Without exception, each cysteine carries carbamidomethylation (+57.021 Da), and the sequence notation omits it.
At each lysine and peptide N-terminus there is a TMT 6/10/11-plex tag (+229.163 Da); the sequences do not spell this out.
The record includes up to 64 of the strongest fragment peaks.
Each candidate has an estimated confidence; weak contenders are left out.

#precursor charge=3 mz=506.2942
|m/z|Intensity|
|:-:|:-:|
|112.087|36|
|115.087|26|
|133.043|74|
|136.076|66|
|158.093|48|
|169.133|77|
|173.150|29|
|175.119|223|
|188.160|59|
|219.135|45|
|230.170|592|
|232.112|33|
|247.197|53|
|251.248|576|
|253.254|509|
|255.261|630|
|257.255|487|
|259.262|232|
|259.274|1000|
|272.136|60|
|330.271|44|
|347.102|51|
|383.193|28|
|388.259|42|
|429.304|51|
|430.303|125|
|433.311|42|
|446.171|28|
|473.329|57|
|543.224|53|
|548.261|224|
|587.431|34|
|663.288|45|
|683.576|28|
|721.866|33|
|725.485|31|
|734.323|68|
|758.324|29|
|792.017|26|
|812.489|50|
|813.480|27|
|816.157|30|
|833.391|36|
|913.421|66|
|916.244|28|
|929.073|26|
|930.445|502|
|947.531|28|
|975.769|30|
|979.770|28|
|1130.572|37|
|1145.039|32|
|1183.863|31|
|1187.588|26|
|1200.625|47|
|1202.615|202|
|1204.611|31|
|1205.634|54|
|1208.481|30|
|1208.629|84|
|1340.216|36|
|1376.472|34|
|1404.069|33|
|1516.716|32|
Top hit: KPVADCVNR, probability 99%
PTMs: only the fixed ones
Elemental formula: C59[13C]8H115N17[15N]2O18S
Error: +0.7 ppm
Species: Mytilus galloprovincialis
Precursor neutral mass: 1515.861 Da
Peak annotations: immonium R-NH3 112.087; immonium C(cam) 133.043; y1-NH3 158.093; y1 175.119; tag ion 230.170; y2-NH3 272.136; y4 548.261; b1 587.431; y5 663.288; y6 734.323; y7 833.391; y8-NH3 913.421; y8 930.445

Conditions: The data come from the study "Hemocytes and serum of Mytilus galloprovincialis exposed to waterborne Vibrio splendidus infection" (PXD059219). The sample derives from Mytilus galloprovincialis. Experimental condition: run type: fraction series; material: hemocytes; tmt mix: 5 control and 5 Vibrio splendidus infected pools; fraction: high pH fraction 6. Protease: trypsin. Source instrument: LTQ Orbitrap Elite.